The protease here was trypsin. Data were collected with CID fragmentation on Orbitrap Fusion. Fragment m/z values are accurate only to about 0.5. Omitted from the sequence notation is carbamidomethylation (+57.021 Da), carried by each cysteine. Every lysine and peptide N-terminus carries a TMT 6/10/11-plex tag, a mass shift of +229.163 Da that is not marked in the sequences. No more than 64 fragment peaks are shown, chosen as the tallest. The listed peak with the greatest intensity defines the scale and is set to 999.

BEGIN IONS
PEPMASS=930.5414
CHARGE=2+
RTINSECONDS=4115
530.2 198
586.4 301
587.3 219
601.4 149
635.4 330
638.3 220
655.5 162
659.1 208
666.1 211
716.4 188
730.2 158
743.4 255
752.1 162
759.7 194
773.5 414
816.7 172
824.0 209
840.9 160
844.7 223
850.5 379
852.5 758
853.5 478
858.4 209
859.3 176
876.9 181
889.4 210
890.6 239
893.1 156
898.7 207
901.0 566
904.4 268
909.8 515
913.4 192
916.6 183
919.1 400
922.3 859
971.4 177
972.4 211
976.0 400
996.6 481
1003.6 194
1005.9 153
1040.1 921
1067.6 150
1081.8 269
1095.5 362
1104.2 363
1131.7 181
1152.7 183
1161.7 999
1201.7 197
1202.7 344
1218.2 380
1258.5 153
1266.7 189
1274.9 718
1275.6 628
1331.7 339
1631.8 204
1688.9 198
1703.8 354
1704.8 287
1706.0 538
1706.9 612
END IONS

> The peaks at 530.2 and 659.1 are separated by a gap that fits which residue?
For a gap of 128.9, the match is glutamate (E), with residue mass 129.0.

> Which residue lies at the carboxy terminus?
The residue is lysine (K).

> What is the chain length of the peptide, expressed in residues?
Peptide length = 12 residues.

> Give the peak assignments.
y3	586.4
y5	889.4
y8	1201.7
y8²⁺	601.4
y9²⁺	666.1
b3	530.2
b4	659.1
b5	730.2
b6	858.4
b7	971.4

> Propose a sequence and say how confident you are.
GNEEAQIFRPLK, 99%